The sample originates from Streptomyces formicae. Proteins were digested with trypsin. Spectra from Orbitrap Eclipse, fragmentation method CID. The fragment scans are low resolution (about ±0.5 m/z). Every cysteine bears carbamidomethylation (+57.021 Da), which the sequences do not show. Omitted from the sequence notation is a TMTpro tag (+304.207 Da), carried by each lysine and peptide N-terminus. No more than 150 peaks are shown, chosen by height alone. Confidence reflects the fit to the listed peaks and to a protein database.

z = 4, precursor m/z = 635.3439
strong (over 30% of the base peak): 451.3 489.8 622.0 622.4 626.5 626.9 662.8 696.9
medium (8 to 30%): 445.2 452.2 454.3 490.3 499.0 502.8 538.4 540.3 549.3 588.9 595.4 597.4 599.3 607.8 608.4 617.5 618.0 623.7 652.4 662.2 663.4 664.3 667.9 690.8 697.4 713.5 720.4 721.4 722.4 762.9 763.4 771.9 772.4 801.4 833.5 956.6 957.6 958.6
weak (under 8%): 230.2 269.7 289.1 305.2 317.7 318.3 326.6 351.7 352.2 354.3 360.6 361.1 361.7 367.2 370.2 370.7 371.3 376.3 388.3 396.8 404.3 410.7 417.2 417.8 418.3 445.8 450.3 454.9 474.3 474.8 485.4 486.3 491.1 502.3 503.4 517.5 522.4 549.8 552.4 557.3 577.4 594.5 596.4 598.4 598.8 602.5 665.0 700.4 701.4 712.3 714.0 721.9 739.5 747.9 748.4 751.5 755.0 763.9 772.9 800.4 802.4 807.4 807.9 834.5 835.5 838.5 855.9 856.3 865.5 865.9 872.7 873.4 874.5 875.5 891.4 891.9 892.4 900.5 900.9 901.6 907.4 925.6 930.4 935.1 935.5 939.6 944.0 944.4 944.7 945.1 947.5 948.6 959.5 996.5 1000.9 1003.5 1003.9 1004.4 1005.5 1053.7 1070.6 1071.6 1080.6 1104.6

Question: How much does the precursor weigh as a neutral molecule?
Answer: With 1.00728 as the proton mass, (m/z − 1.00728) × 4 = 2537.346 Da.

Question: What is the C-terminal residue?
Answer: Lysine [K].

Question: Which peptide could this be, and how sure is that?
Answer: VIFSSSATNLTSDTASGGSK 0.99

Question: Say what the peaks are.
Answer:
m/z 404.3: b1
m/z 451.3: y1
m/z 452.2: y1+i
m/z 517.5: b2
m/z 538.4: y2
m/z 595.4: y3
m/z 596.4: y3+i
m/z 607.8: y10^2
m/z 652.4: y4
m/z 662.8: b10^2
m/z 713.5: b11^2
m/z 721.4: y12^2 or y5-H2O
m/z 739.5: y5
m/z 751.5: b4
m/z 771.9: y13^2
m/z 838.5: b5
m/z 996.5: b7

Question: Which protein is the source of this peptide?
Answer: Uncharacterized protein (KY5_6637c, A0A291QJN8), residues 81 to 100.

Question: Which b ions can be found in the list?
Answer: b1, b2, b4, b5, b7, b10 and b11.